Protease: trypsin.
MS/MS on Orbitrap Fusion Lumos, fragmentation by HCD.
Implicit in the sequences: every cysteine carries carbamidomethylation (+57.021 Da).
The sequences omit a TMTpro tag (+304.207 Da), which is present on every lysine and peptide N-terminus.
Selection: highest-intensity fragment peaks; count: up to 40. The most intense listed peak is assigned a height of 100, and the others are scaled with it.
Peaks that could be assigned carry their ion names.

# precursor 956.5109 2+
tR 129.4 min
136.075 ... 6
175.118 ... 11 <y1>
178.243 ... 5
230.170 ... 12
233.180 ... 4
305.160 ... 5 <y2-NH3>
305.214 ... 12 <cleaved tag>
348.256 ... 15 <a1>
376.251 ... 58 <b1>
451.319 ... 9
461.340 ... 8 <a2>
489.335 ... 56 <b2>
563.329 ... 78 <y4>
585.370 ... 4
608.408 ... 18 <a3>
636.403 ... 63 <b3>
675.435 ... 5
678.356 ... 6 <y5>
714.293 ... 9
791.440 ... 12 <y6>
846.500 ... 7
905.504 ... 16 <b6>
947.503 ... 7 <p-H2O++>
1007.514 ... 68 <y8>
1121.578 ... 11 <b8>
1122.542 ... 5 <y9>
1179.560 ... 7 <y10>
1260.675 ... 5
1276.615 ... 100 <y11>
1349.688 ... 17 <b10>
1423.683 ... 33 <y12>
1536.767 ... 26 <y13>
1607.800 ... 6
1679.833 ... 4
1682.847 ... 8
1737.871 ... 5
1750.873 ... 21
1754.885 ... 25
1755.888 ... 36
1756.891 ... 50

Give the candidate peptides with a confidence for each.
* ALFPGDSEIDQLFR (prob. 0.99)

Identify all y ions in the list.
y1, y4, y5, y6, y8, y9, y10, y11, y12 and y13.

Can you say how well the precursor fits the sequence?
m/z calculated: 956.5104. Resulting error: +0.5 ppm.

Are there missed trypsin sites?
Count: 0.